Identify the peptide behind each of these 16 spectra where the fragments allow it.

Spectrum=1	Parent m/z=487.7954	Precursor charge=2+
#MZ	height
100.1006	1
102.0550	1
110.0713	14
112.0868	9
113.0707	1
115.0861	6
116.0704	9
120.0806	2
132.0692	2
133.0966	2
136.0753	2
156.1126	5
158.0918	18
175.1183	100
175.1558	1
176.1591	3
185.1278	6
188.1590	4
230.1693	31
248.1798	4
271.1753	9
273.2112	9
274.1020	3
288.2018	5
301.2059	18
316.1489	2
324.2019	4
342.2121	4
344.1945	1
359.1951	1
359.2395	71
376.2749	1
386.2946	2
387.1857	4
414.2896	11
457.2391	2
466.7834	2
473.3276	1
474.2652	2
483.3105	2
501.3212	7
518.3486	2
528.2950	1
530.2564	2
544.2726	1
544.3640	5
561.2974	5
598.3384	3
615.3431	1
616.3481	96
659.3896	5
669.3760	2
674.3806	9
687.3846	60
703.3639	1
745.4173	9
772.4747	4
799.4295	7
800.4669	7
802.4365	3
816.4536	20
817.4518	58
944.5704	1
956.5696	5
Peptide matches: {"[+229.1629]-ALSDAIR": "95%"}
Chemical formula: C39[13C]4H76N11[15N]O13 | Precursor error: +0.3 ppm | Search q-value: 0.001
Assigned peaks: {"imm R-NH3": 112.0868, "y1-NH3": 158.0918, "y1": 175.1183, "int(AI)": 185.1278, "cleaved tag": 230.1693, "y2-NH3": 271.1753, "a1": 273.2112, "int(SDA)": 274.1020, "y2": 288.2018, "b1": 301.2059, "int(LSD)": 316.1489, "y3-NH3": 342.2121, "y3": 359.2395, "a2": 386.2946, "int(LSDA)": 387.1857, "b2": 414.2896, "y4-NH3": 457.2391, "a3": 473.3276, "y4": 474.2652, "b3-H2O": 483.3105, "b3": 501.3212, "y5-NH3": 544.2726, "y5": 561.2974, "b4-H2O": 598.3384, "b4": 616.3481, "a5": 659.3896, "b5-H2O": 669.3760, "y6": 674.3806, "b5": 687.3846, "a6": 772.4747, "b6": 800.4669}

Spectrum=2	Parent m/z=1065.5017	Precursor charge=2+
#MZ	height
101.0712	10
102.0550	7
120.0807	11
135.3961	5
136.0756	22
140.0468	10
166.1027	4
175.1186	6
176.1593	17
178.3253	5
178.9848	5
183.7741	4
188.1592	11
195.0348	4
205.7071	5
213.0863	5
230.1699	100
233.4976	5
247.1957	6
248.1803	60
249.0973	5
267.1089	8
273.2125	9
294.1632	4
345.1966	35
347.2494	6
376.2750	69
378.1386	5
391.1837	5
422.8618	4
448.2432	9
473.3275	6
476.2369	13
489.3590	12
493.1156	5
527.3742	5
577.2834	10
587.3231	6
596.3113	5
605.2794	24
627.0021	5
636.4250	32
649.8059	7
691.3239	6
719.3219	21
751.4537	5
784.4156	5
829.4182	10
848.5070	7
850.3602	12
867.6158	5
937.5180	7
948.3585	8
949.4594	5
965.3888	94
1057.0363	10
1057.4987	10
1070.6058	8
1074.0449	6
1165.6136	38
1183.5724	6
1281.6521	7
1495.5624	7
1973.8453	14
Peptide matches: {"[+229.1629]-DMENMDPMGEDFLK[+229.1629]": "99%"}
Chemical formula: C85[13C]8H146N18[15N]2O30S3 | Precursor error: +0.2 ppm | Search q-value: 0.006
Assigned peaks: {"imm E": 102.0550, "imm F": 120.0807, "int(DP)": 213.0863, "cleaved tag": 230.1699, "b1": 345.1966, "y1": 376.2750, "a2": 448.2432, "b2": 476.2369, "y2": 489.3590, "a3": 577.2834, "b3": 605.2794, "y3": 636.4250, "a4": 691.3239, "b4": 719.3219, "y4": 751.4537, "b5": 850.3602, "y6": 937.5180, "b6-NH3": 948.3585, "b6": 965.3888, "y8": 1165.6136}

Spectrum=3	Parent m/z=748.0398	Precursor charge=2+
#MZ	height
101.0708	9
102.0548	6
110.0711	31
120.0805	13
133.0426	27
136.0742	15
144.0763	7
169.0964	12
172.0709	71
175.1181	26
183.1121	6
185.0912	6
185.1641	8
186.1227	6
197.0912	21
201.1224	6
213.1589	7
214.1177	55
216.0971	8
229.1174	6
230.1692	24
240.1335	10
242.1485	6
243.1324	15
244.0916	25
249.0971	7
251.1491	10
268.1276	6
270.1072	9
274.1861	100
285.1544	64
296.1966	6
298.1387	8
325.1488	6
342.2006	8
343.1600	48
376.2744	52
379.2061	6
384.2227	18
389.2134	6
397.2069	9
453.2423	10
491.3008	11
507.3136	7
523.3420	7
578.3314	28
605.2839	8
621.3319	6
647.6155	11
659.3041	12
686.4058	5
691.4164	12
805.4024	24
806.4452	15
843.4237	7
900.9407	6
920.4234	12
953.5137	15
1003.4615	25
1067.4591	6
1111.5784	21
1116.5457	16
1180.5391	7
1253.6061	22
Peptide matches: no reliable match

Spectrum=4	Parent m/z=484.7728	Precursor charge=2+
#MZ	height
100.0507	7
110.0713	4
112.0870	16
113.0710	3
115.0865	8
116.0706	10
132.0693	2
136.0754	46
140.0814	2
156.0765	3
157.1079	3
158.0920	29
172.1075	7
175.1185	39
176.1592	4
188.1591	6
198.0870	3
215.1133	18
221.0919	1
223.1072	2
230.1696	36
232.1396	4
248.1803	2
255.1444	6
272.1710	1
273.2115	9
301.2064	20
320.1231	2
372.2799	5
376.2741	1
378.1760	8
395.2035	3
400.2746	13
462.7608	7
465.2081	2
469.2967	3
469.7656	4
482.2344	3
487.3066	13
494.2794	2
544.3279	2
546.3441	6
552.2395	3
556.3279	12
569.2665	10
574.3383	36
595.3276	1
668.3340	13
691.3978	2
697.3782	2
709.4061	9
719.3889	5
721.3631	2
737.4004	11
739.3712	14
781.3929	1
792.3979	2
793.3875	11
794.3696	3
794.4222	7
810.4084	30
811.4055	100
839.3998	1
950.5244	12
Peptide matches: {"[+229.1629]-AVSSYGR": "90%"}
Chemical formula: C39[13C]4H70N11[15N]O13 | Precursor error: +2.1 ppm | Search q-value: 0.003
Assigned peaks: {"imm R-NH3": 112.0870, "imm Y": 136.0754, "y1-H2O": 157.1079, "y1-NH3": 158.0920, "y1": 175.1185, "y2-NH3": 215.1133, "int(YG)": 221.0919, "cleaved tag": 230.1696, "y2": 232.1396, "a1": 273.2115, "b1": 301.2064, "a2": 372.2799, "y3-NH3": 378.1760, "y3": 395.2035, "b2": 400.2746, "y4-NH3": 465.2081, "b3-H2O": 469.2967, "y4": 482.2344, "b3": 487.3066, "a4": 546.3441, "y5-NH3": 552.2395, "b4-H2O": 556.3279, "y5": 569.2665, "b4": 574.3383, "y6": 668.3340, "a5": 709.4061, "b5-H2O": 719.3889, "b5": 737.4004, "b6": 794.4222}

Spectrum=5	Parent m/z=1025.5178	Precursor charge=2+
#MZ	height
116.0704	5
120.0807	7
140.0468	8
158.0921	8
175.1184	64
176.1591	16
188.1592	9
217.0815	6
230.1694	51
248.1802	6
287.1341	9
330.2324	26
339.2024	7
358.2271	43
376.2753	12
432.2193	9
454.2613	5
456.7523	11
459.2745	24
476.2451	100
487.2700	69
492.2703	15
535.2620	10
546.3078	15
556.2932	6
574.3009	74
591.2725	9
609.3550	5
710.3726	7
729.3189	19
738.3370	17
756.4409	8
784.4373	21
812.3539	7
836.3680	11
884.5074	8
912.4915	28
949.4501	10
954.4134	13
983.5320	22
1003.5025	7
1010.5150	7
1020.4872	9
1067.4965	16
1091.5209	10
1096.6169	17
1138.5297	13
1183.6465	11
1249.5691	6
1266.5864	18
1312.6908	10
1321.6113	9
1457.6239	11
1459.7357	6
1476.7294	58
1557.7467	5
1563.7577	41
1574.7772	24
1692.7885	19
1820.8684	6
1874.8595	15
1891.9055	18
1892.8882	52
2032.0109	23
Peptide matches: unidentified

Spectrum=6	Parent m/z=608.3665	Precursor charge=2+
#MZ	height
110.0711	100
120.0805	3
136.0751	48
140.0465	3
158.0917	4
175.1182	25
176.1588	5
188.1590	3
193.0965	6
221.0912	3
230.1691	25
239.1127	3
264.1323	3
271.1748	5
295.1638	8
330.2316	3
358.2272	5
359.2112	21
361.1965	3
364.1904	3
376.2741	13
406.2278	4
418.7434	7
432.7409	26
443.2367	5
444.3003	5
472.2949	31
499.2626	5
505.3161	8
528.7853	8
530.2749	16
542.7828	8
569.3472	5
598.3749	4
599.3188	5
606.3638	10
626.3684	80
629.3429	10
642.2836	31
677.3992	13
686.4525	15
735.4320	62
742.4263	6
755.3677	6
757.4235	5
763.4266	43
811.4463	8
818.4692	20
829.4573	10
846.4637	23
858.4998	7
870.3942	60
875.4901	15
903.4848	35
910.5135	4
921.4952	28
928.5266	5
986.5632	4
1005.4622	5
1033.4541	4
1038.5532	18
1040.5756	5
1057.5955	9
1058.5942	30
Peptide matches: {"[+229.1629]-QGDVISVIR": "90%"}
Chemical formula: C50[13C]4H95N14[15N]O16 | Precursor error: -0.1 ppm | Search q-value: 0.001
Assigned peaks: {"y1-NH3": 158.0917, "y1": 175.1182, "cleaved tag": 230.1691, "y2-NH3": 271.1748, "a1": 330.2316, "b1": 358.2272, "b3": 530.2749, "b4": 629.3429, "y6": 686.4525, "b5": 742.4263, "b6-H2O": 811.4463, "b6": 829.4573, "y8": 858.4998, "b7-H2O": 910.5135, "b7": 928.5266}

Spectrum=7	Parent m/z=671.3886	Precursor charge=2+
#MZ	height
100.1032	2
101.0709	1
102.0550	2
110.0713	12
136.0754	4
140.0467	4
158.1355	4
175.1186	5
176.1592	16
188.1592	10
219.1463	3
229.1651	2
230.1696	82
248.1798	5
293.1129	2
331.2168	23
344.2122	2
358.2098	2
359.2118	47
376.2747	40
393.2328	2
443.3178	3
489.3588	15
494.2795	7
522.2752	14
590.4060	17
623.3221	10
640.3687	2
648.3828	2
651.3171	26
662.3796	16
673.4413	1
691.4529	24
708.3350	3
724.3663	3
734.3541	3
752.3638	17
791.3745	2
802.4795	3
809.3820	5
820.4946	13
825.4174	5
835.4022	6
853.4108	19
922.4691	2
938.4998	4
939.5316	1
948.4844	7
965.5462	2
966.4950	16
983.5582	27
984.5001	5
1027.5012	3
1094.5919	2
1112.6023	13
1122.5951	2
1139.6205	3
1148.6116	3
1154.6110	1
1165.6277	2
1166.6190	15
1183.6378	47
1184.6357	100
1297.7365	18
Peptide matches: no reliable match

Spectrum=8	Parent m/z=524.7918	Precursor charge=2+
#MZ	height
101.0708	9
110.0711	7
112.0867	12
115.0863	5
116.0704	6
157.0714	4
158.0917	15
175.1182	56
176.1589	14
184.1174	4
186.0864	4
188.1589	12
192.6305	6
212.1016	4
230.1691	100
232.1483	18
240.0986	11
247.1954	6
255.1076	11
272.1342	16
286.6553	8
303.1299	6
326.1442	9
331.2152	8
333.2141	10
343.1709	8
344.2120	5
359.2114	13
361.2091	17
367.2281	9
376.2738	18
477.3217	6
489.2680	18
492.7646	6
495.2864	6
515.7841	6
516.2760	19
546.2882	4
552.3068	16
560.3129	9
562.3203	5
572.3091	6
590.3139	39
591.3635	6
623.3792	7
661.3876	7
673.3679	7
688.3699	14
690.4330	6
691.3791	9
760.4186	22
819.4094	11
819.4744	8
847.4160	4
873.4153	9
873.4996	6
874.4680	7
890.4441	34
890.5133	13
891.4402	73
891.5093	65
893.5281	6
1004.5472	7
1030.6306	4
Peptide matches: {"[+229.1629]-MQTVANR": "55%", "none of these": "45%"}
Assigned peaks: {"imm Q": 101.0708, "imm R-NH3": 112.0867, "y1-NH3": 158.0917, "y1": 175.1182, "cleaved tag": 230.1691, "y2-NH3": 272.1342, "a1": 333.2141, "y3-NH3": 343.1709, "b1": 361.2091, "b2": 489.2680, "precursor-H2O++": 515.7841, "precursor-NH3++": 516.2760, "y5": 560.3129, "a3": 562.3203, "b3-H2O": 572.3091, "b3": 590.3139, "y6": 688.3699, "b5": 760.4186, "b6": 874.4680}

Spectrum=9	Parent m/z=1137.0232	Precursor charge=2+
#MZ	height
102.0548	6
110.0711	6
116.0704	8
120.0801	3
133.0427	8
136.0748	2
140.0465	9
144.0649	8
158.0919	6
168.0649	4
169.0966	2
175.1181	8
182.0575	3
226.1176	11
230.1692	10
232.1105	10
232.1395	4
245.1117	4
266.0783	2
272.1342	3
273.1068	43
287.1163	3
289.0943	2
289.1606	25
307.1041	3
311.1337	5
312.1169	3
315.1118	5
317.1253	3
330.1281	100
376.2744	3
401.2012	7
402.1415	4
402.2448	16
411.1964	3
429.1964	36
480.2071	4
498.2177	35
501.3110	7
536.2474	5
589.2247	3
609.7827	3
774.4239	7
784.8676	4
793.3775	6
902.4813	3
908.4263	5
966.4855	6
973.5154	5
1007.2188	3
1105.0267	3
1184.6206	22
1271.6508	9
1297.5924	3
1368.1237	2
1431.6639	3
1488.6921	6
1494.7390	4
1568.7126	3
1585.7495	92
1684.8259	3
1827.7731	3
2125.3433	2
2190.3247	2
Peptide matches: no reliable match

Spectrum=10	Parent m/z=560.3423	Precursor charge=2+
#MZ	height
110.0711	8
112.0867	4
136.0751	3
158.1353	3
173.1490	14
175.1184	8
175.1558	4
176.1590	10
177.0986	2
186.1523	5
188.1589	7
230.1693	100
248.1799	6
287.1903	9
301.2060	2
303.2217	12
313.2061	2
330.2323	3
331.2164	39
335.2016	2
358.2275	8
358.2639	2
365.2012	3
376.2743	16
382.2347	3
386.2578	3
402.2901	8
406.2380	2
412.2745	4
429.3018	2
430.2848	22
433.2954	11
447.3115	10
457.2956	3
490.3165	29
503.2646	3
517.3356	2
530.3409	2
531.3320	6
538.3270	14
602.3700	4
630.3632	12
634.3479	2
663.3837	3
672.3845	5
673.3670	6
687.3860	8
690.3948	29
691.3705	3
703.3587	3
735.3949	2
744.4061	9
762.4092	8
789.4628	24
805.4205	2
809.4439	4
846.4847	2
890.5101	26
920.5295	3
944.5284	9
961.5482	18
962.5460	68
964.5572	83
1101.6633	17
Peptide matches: unassigned

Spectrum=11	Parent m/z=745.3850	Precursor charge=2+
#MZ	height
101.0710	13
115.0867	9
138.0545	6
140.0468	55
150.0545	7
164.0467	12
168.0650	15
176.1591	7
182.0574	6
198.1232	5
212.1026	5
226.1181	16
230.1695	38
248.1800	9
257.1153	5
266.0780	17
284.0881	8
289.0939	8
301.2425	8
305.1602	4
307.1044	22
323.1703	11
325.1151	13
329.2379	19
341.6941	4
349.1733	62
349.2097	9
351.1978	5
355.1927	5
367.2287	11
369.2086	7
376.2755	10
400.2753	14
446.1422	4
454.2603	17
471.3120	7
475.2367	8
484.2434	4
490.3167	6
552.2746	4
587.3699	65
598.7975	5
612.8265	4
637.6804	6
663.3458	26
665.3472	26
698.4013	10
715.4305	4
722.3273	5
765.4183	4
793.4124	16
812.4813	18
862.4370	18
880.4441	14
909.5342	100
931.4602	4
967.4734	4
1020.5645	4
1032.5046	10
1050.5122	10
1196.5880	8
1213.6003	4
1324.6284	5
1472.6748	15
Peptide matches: not identified

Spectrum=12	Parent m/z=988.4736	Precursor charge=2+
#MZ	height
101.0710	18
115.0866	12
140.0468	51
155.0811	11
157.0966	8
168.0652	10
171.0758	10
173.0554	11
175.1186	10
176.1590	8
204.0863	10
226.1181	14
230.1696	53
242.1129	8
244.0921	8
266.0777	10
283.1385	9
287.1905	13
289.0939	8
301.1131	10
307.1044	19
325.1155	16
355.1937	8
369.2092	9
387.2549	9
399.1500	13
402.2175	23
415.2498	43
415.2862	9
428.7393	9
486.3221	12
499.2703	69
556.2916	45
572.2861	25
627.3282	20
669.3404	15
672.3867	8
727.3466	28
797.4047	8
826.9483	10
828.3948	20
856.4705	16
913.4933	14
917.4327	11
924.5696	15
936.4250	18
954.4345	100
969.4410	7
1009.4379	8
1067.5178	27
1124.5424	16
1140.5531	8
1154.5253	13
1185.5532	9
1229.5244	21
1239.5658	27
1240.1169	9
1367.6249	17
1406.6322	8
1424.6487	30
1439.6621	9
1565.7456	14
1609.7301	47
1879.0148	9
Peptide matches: unknown

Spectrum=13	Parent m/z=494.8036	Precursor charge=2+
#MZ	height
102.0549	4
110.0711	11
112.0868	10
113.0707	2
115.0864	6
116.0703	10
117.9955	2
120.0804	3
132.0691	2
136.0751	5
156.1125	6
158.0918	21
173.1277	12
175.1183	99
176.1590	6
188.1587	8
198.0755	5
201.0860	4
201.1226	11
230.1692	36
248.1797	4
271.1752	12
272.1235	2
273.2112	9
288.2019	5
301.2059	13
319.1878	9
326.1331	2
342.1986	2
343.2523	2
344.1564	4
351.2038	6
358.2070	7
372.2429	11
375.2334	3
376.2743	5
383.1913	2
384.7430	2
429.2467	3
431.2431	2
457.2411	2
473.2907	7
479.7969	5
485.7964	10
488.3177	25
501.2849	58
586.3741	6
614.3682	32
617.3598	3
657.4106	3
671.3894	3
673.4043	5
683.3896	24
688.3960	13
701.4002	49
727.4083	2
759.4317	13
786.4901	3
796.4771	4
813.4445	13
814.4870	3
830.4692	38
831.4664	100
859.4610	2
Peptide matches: {"[+229.1629]-AAELSIR": "55%", "[+229.1629]-AAESLIR": "5%", "none of these": "40%"}
Assigned peaks for the leading candidate: {"imm E": 102.0549, "imm R-NH3": 112.0868, "y1-NH3": 158.0918, "int(LS-CO)": 173.1277, "y1": 175.1183, "int(AE)": 201.0860, "int(LS)": 201.1226, "cleaved tag": 230.1692, "y2-NH3": 271.1752, "a1": 273.2112, "y2": 288.2019, "b1": 301.2059, "y3-NH3": 358.2070, "b2": 372.2429, "y3": 375.2334, "a3": 473.2907, "precursor-H2O++": 485.7964, "y4": 488.3177, "b3": 501.2849, "a4": 586.3741, "b4": 614.3682, "y5": 617.3598, "a5": 673.4043, "b5-H2O": 683.3896, "y6": 688.3960, "b5": 701.4002, "a6": 786.4901, "b6-H2O": 796.4771, "b6": 814.4870}

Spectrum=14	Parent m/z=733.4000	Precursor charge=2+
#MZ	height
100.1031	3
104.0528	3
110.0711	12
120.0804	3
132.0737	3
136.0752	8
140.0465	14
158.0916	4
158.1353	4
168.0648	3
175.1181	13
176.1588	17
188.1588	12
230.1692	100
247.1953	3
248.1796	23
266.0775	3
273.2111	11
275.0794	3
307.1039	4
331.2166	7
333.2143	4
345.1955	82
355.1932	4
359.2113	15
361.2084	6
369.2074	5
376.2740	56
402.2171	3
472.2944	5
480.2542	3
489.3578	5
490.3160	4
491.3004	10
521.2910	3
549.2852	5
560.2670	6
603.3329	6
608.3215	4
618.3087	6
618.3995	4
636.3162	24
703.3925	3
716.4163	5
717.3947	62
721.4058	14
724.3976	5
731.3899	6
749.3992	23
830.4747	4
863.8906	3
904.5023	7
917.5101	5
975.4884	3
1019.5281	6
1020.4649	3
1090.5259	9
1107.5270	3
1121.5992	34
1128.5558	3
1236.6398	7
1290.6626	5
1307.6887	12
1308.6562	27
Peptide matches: no confident match

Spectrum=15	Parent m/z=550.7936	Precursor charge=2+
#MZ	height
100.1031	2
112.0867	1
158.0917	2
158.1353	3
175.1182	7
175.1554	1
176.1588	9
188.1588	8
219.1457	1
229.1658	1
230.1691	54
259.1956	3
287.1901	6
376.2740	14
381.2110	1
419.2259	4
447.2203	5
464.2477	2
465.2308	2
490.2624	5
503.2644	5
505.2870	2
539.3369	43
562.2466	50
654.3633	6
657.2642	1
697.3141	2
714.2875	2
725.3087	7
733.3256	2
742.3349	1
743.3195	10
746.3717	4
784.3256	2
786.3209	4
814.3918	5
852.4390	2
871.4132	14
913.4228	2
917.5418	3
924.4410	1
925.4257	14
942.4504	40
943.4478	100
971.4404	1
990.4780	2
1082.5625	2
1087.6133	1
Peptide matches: none found

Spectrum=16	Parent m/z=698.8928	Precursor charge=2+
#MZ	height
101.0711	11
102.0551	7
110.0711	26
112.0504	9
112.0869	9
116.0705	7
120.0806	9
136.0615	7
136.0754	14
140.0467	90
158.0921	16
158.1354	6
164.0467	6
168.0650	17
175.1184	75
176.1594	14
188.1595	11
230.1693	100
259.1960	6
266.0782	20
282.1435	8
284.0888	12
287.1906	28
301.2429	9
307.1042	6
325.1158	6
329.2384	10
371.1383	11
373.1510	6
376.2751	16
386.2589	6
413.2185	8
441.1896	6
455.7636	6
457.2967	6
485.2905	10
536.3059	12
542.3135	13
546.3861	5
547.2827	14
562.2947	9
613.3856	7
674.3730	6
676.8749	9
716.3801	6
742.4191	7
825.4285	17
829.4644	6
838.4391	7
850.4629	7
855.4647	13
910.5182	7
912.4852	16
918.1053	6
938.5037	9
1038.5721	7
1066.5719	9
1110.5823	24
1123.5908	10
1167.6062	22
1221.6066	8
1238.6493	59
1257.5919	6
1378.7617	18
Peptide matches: none found

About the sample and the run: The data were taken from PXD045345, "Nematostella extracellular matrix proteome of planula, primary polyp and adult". Source species: Nematostella vectensis. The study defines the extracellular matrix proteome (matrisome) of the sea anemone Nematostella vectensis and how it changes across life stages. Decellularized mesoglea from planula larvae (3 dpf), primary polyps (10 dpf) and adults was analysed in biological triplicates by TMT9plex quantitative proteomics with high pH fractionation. Cleavage enzyme: trypsin. The instrument was Q Exactive.